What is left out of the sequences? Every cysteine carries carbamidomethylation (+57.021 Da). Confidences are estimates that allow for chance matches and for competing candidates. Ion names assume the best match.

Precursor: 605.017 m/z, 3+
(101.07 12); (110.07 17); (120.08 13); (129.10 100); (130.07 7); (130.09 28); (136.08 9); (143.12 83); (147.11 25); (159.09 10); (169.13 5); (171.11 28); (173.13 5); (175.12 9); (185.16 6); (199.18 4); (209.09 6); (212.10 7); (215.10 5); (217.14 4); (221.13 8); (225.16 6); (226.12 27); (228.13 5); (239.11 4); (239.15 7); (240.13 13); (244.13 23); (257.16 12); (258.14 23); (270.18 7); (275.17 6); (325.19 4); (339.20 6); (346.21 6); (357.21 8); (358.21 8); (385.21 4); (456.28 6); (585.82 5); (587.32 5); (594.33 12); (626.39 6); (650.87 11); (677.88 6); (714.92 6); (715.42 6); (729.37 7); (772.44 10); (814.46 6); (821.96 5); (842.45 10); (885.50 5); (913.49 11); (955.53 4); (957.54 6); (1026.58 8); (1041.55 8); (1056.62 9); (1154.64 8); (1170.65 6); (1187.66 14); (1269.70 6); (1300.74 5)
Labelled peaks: imm(Q) (101.07), y1-18 (129.10), y1-17 (130.09), a2 (143.12), y1 (147.11), b2 (171.11), int. VD (215.10), int. IN (228.13), int. DK (244.13), y2-18 (257.16), y2-17 (258.14), b3 (270.18), y2 (275.17), y3 (346.21), a4 (357.21), b4 (385.21), int. LVDK (456.28), y10-17^2 (585.82), y10^2 (594.33), b6 (626.39), y11^2 (650.87), b12^2 (677.88), y12^2 (714.92), y12^2 13C (715.42), y13^2 (772.44), y14^2 (821.96), y8 (957.54), y9 (1056.62), y10 (1187.66), y11 (1300.74)
Best hit: GLVDKIMVDRINLAQK (confidence 0.99)
PTMs: none; Theoretical neutral mass: 1812.0291 Da; Cleavages seen: 11 of 15; Protein: Plectin (PLEC, Q15149); Location: 4476-4491; Organism: Homo sapiens; Order taken from the database: G1-L2, D9-N12

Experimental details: The material is from Homo sapiens. Sample conditions: material: fibroblast cells; treatment: interleukin 1-beta; extract: nuclear protein fraction; method: data-dependent LC-MS/MS, Q Exactive, label-free. For digestion, trypsin was used. Tandem mass spectra were obtained by HCD.